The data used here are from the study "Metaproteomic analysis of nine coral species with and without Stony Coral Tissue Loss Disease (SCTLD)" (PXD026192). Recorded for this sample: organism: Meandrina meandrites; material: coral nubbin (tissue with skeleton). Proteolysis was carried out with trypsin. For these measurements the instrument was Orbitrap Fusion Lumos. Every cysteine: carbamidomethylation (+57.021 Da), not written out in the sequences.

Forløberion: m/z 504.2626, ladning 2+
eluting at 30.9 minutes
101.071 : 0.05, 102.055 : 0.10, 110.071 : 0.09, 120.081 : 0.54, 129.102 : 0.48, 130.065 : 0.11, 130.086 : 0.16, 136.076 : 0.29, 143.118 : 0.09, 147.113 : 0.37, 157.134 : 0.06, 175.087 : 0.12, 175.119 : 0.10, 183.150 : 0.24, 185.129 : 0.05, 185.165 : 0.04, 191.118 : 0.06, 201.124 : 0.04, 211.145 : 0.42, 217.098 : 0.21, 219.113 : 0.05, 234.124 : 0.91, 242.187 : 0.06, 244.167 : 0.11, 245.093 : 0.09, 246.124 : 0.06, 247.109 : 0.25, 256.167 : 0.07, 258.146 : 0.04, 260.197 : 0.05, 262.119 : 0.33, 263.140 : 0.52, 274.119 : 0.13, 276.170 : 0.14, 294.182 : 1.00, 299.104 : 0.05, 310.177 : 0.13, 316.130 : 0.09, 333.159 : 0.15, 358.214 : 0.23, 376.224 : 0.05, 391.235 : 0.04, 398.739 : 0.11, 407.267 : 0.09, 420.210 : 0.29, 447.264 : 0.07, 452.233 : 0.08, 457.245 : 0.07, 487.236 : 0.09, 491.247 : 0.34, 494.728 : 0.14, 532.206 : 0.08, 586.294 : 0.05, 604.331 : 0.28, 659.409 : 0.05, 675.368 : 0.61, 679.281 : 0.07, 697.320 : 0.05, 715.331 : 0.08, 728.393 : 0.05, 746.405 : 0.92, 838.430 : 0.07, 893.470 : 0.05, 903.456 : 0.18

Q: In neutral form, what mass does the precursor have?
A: Computed: 1006.511 Da. Method: (m/z − 1.00728) × 2.

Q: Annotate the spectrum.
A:
y1	147.113
y4	420.210
y5	491.247
y5++	246.124
y6	604.331
y7	675.368
y8	746.405
y9	893.470
b2	262.119
b3	333.159
y1-H2O	129.102
y1-NH3	130.086
y2-H2O	258.146
y8-H2O	728.393
b2-NH3	245.093
b3-NH3	316.130
a2	234.124
int(AL-CO)	157.134
int(AL)	185.129
int(FA-CO)	191.118
int(FA)	219.113
int(AAL)	256.167
immonium E	102.055
immonium F	120.081

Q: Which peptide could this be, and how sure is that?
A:
  NFAALASGEK [99%]